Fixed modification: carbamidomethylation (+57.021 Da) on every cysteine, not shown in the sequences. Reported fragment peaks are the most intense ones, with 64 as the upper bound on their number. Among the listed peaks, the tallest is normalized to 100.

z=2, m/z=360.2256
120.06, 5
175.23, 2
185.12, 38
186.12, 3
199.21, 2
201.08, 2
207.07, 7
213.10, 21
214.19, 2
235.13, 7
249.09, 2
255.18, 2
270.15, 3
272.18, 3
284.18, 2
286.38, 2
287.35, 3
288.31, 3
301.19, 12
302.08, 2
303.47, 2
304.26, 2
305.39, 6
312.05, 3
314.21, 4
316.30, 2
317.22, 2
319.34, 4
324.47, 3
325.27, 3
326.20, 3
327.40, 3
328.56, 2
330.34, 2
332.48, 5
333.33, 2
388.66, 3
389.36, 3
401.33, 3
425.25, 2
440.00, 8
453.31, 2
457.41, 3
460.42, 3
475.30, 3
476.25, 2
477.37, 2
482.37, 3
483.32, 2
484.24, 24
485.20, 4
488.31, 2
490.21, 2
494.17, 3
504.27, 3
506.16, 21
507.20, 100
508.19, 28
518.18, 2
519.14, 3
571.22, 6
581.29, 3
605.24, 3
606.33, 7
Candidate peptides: {"LVGMPAK(+4)": 0.90}
Modified residues: a SILAC label on K7 | Elemental formula: C32H54[2H]4N8O8S | Calculated mass: 718.4349 Da | Mass error: +2.4 ppm | Explained intensity: 50% | Protein's organism: Homo sapiens | Residues the ladder does not order: P5-K7
Fragment annotation: 507.20 = y5 | 185.12 = a2 | 508.19 = y5 M+1 | 213.10 = b2 | 301.19 = y3-H2O | 606.33 = y6 | 401.33 = b4 | 270.15 = b3

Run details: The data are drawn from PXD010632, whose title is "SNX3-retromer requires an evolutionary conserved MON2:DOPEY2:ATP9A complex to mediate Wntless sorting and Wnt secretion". The biological source of the sample is Homo sapiens. Experimental condition: strain: RPE-1; material: cell lysate; extract: GFP nanotrap immunoprecipitation; silac channels: GFP (light), GFP-SNX3 (medium), GFP-SNX12 (heavy). Peptides were generated by digestion with trypsin. The peptide ions were fragmented by CID; the mass spectrometer was LTQ Orbitrap Velos. Fragments were measured at unit resolution, so match them within 0.5 m/z.